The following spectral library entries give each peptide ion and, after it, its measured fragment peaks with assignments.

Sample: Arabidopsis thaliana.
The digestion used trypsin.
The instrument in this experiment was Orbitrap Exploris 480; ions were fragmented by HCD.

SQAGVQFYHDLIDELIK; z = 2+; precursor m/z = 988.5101
<peaks>
> [129.103, 27] (y_1-H2O)
> [130.087, 21] (y_1-NH3)
> [130.357, 16]
> [147.113, 59] (y_1)
> [161.997, 12]
> [169.008, 15]
> [181.061, 16]
> [185.871, 13]
> [216.099, 69] (b_2)
> [227.291, 100]
> [227.306, 26]
> [260.197, 49] (y_2)
> [274.454, 13]
> [287.136, 22] (b_3)
> [290.348, 16]
> [344.157, 35] (b_4)
> [415.231, 19] (a_5)
> [425.218, 17] (b_5-H2O)
> [443.226, 23] (b_5)
> [502.325, 31] (y_4)
> [523.300, 13]
> [561.677, 14]
> [617.347, 16] (y_5)
> [621.580, 14]
> [643.044, 15]
> [674.247, 14]
> [716.284, 18]
> [737.856, 15] (b_13++)
> [759.397, 17]
> [767.401, 18] (y_12++)
> [823.221, 15]
> [843.523, 24] (y_7)
> [880.967, 28] (y_15++)
> [958.546, 21] (y_8)
> [1095.609, 56] (y_9)
> [1258.680, 26] (y_10)
> [1260.635, 14]
> [1405.741, 31] (y_11)
> [1475.708, 18]
> [1516.762, 32] (y_12-NH3)
> [1603.747, 26] (b_14)
> [1689.881, 23] (y_14)
</peaks>
Confidence: very high, 99%